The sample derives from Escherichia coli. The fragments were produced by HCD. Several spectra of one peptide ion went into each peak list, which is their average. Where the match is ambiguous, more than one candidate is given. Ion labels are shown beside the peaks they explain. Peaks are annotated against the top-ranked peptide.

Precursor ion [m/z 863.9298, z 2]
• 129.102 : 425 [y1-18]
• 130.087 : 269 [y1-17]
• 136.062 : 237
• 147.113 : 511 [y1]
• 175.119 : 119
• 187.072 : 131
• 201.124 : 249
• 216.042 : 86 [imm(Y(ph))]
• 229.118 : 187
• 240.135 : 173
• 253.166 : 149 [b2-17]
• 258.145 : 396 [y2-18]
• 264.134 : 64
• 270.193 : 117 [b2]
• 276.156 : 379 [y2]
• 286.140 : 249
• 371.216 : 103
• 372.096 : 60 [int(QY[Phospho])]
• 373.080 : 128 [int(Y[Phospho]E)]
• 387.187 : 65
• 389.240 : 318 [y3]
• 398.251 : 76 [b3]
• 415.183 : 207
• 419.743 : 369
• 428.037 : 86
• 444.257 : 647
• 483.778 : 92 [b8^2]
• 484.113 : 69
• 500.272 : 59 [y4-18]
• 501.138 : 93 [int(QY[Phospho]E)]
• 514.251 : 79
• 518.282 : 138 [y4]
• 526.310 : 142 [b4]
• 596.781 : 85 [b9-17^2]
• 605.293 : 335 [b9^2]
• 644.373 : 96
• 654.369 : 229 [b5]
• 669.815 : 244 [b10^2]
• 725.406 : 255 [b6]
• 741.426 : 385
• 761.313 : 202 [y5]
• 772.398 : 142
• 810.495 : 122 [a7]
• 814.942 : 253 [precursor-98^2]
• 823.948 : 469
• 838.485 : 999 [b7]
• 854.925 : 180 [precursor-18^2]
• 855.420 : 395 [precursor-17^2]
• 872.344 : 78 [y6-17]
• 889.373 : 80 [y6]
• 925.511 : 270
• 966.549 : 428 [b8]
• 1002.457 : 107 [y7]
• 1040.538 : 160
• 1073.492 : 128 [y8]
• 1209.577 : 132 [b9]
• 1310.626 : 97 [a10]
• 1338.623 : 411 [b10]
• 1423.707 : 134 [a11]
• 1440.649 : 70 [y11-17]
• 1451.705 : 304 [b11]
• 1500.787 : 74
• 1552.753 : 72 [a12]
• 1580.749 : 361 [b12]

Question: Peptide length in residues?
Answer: The peptide has 13 residues.

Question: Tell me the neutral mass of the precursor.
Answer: (m/z − 1.00728) × 2 = 1725.845 Da.

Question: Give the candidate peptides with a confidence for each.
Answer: LRQQQALQY[Phospho]ELEK
Certainty: 0.99